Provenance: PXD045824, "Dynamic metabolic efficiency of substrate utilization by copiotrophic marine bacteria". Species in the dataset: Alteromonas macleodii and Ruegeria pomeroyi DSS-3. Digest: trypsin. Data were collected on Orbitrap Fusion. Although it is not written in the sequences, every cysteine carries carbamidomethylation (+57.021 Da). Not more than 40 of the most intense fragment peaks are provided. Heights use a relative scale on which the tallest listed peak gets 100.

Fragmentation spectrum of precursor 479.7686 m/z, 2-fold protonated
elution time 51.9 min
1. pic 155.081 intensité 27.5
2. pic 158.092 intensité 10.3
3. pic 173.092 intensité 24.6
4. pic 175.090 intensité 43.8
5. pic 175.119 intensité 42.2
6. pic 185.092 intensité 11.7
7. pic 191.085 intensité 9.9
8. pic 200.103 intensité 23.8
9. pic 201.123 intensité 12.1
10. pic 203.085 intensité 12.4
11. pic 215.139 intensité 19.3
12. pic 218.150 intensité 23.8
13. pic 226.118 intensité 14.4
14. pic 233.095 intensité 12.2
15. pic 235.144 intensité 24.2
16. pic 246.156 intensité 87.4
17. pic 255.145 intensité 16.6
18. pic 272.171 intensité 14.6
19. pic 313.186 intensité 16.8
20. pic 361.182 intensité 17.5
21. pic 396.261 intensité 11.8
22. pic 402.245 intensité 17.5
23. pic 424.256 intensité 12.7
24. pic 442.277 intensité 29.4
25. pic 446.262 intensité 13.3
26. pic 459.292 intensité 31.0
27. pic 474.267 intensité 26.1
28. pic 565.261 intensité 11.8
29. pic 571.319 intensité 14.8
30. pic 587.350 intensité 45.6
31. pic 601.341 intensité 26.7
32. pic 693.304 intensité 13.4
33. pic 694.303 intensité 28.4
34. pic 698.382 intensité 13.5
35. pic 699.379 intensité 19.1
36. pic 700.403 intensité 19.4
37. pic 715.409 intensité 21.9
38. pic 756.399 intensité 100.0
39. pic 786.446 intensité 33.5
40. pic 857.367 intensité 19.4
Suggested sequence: ATAQLIDAR (0.99)
Theoretical neutral mass: 957.5243 Da
Precursor error: -1.8 ppm
Explained intensity: 39%
Bonds covered: 7 of 8
Taxon: Ruegeria pomeroyi
Precursor neutral mass: 957.523 Da
Peak identities: 246.156 y2; 587.350 y5; 175.119 y1; 786.446 y7; 155.081 b2-H2O; 474.267 y4; 173.092 b2; 715.409 y6; 361.182 y3; 313.186 int. AQL; 226.118 b3-H2O; 698.382 y6-NH3; 158.092 y1-NH3
Likely interfering peptide: AMGGAEGLPR [z=2] - 203.085 b2; 272.171 y2; 442.277 y4; 571.319 y5; 699.379 y7; 756.399 y8